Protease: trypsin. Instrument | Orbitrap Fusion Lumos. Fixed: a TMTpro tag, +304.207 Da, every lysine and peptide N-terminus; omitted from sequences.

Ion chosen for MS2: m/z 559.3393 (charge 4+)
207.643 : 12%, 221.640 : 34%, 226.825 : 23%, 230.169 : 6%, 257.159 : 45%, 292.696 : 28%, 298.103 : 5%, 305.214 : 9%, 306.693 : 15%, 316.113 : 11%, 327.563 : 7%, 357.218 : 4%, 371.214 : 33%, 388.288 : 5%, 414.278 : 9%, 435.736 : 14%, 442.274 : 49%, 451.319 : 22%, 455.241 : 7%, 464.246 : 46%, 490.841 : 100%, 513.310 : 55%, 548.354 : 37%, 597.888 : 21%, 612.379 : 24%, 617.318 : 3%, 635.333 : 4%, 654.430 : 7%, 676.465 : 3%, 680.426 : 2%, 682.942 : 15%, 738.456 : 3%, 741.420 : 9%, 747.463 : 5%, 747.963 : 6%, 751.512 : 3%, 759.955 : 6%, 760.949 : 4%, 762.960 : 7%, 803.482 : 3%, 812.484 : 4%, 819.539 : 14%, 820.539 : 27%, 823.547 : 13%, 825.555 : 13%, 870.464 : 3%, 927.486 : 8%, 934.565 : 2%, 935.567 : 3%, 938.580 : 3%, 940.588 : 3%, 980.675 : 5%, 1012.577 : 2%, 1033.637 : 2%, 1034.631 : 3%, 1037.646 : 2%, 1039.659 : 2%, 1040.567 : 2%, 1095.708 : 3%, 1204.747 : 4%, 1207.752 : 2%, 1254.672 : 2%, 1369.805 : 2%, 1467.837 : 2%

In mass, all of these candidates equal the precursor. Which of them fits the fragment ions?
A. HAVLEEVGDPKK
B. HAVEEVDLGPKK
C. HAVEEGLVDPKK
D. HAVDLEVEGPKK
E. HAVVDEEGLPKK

Answer C: HAVEEGLVDPKK. Matched ions (b and y): 13 for A, 17 for B, 24 for C, 11 for D and 11 for E.

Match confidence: 99%
Fragment ions:
ion	m/z
y1	451.319
y3	980.675
y3++	490.841
y3+++	327.563
y4	1095.708
y4++	548.354
y5++	597.888
y6++	654.430
y7++	682.942
y8++	747.463
b1	442.274
b1++	221.640
b2	513.310
b2++	257.159
b3	612.379
b3++	306.693
b4	741.420
b4++	371.214
b5	870.464
b5++	435.736
b6	927.486
b6++	464.246
b7	1040.567
b9	1254.672
y8-H2O++	738.456
b6-H2O++	455.241
a1	414.278
a7	1012.577
internal EEG-H2O	298.103
internal EEG	316.113
whole tag	305.214
y8++ isotope	747.963